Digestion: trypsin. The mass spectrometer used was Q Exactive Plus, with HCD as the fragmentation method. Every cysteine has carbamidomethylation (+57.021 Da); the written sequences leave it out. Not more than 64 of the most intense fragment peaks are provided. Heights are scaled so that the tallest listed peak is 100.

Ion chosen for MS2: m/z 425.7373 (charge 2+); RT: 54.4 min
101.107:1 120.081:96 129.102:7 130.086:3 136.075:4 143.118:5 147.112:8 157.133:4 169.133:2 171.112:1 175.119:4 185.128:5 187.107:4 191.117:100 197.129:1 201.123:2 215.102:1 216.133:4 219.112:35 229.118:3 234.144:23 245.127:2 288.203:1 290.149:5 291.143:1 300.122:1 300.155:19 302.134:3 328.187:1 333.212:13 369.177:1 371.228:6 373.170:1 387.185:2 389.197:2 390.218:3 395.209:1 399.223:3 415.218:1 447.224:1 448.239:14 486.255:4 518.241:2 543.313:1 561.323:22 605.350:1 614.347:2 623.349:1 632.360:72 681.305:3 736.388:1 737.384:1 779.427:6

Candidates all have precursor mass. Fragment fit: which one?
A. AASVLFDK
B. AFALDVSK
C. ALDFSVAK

Best fit: B
Tally of matched b and y ions: 3 for A, 10 for B and 6 for C.

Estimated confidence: 99%
Explained peaks:
y1 147.11
y2 234.14
y3 333.21
y4 448.24
y5 561.32
y6 632.36
y7 779.43
y7++ 390.22
b2 219.11
b3 290.15
y1-H2O 129.10
y1-NH3 130.09
y2-H2O 216.13
y5-H2O 543.31
y6-H2O 614.35
a2 191.12
int(AL-CO) 157.13
int(AL) 185.13
int(VS) 187.11
int(LD-CO) 201.12
int(DV) 215.10
int(LD) 229.12
int(ALD) 300.16
int(DVS) 302.13
int(LDV) 328.19
int(ALDV) 399.22
int(LDVS) 415.22
int(FALD) 447.22
imm K 101.11
imm F 120.08